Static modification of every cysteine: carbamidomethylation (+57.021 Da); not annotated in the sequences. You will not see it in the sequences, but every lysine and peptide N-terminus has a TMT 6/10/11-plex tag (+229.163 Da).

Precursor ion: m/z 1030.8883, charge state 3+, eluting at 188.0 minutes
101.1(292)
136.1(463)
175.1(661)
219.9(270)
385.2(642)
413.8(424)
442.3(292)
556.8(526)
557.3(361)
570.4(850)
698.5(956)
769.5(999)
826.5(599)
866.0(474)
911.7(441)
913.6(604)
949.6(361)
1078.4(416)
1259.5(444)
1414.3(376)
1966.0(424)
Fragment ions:
175.1 → y_1
949.6 → y_8
442.3 → b_2
570.4 → b_3
698.5 → b_4
769.5 → b_5
385.2 → b_5²⁺
826.5 → b_6
413.8 → b_6²⁺
913.6 → b_7
556.8 → b_9²⁺
136.1 → immonium Y
Candidates, best first:
1. LVQQAGSQADASVALYYFNASLYLLR - 90%
Chemical formula: C139[13C]4H221N34[15N]O41; Explained intensity: 68%; Bonds covered: 9 of 25; Neutral mass: 3089.643 Da; Residues whose order the peaks leave open: L1-V2, Q8-A9, D10-F18, N19-L25

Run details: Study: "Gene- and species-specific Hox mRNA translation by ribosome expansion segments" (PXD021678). Sampled organism(s): Mus musculus. The sample: strain: FVB; material: embryo lysate; time: embryonic day 11.5; extract: 4xS1m aptamer RNA pulldown, RNase A eluate. Protease used: trypsin. Spectra were recorded on LTQ Orbitrap Elite using HCD fragmentation. The fragment scans are low resolution (about ±0.5 m/z).